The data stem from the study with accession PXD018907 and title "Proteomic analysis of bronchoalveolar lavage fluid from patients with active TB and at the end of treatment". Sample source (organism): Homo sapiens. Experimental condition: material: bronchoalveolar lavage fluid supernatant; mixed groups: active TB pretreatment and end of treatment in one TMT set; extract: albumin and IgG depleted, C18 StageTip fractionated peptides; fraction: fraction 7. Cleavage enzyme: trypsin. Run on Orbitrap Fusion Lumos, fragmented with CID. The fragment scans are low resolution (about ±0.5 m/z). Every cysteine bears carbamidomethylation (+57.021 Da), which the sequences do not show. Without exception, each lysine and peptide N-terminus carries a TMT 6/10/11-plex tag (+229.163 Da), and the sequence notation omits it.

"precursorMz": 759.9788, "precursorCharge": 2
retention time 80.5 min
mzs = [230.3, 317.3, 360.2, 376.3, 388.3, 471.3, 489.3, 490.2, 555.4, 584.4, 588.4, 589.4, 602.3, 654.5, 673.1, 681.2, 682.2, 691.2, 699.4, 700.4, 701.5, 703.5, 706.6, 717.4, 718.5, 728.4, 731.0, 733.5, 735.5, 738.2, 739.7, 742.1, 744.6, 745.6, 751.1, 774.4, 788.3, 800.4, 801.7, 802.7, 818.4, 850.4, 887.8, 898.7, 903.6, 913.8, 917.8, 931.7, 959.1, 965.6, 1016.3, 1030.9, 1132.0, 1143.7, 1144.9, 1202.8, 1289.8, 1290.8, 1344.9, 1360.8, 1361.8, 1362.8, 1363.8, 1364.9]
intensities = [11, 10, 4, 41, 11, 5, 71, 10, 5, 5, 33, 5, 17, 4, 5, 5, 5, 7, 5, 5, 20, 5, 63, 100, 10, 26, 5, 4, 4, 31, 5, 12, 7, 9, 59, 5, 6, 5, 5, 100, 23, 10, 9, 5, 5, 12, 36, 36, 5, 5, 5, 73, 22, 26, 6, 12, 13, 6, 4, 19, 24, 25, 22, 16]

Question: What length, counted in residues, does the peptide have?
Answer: The peptide has 10 residues.

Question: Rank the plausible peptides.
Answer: SATLDTLVLK - 99%

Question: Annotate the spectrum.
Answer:
- 317.3: b1
- 360.2: a2
- 376.3: y1
- 388.3: b2
- 471.3: b3-H2O
- 489.3: b3 or y2
- 584.4: b4-H2O
- 588.4: y3
- 589.4: y3 isotope
- 602.3: b4
- 699.4: b5-H2O
- 701.5: y4
- 717.4: b5
- 718.5: b5 isotope
- 751.1: precursor-H2O++
- 800.4: b6-H2O
- 802.7: y5
- 818.4: b6
- 903.6: a7
- 913.8: b7-H2O
- 917.8: y6
- 931.7: b7
- 1030.9: y7
- 1132.0: y8
- 1143.7: b9
- 1144.9: b9 isotope
- 1202.8: y9

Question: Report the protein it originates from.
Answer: Leucine-rich alpha-2-glycoprotein (LRG1, P02750), residues 139 to 148.

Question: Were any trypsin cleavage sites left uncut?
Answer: Zero missed sites.